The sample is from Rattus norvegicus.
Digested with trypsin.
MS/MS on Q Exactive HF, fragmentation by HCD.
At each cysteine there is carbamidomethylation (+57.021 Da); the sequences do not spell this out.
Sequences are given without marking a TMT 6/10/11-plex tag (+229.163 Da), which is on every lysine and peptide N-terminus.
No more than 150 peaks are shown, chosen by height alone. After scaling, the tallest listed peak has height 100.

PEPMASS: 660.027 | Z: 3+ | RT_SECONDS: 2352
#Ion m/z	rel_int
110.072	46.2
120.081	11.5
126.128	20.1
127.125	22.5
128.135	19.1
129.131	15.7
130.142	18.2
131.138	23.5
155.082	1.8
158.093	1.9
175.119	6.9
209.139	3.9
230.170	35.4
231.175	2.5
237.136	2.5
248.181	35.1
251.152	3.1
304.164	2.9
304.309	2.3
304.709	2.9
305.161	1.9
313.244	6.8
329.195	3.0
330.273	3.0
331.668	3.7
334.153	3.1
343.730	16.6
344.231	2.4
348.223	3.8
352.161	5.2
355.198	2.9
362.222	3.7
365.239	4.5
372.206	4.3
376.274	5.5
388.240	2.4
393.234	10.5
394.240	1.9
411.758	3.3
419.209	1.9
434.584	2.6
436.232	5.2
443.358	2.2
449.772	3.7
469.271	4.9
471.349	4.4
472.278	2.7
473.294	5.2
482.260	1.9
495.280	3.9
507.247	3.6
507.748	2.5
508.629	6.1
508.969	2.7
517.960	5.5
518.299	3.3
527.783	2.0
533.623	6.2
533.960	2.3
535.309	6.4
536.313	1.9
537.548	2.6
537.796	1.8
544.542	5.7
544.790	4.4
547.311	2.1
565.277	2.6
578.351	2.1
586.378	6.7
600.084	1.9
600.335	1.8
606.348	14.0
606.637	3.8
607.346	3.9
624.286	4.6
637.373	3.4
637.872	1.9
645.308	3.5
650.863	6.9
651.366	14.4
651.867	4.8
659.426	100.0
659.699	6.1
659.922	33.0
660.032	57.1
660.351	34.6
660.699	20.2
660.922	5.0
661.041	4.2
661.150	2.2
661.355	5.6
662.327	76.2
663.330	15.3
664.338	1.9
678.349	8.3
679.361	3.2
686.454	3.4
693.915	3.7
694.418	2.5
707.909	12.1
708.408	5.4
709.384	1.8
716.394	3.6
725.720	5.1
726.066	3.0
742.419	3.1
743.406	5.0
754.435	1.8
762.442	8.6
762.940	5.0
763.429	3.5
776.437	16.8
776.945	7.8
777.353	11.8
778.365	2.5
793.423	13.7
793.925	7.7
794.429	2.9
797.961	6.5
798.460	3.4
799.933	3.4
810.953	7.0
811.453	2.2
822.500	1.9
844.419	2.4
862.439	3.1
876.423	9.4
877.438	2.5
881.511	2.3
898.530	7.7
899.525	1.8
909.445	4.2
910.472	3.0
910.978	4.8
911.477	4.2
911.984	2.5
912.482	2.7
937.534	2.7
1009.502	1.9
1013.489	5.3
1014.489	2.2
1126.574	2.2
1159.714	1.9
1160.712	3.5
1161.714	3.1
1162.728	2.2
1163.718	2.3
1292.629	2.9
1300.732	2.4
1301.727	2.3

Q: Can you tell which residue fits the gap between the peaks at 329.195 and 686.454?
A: They sit 357.259 apart, and that matches lysine (K) with a TMT 6/10/11-plex tag (residue mass 357.258).

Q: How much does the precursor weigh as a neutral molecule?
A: Using (m/z − 1.00728) × 3, the mass is 1977.059 Da.

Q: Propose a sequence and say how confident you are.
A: YPGMPSFAPDKPGR [99%]

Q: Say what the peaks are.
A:
m/z 120.081: immonium F
m/z 126.128: reporter
m/z 127.125: reporter
m/z 128.135: reporter
m/z 129.131: reporter
m/z 130.142: reporter
m/z 131.138: reporter
m/z 158.093: y1-NH3
m/z 175.119: y1
m/z 230.170: tag ion
m/z 231.175: tag ion isotope
m/z 329.195: y3
m/z 343.730: y4++
m/z 344.231: y4++ isotope
m/z 365.239: a1
m/z 393.234: b1
m/z 394.240: b1 isotope
m/z 449.772: y6++
m/z 472.278: b2-H2O
m/z 547.311: b3
m/z 650.863: y10++
m/z 660.032: p+++
m/z 678.349: b4
m/z 686.454: y4
m/z 716.394: y11++
m/z 793.423: y13++
m/z 793.925: y13++ isotope
m/z 794.429: y13++ 2nd isotope
m/z 844.419: b6-H2O
m/z 862.439: b6
m/z 881.511: y6-NH3
m/z 898.530: y6
m/z 899.525: y6 isotope
m/z 1009.502: b7
m/z 1292.629: b10
m/z 1300.732: y10
m/z 1301.727: y10 isotope

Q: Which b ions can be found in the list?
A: b1, b3, b4, b6, b7 and b10.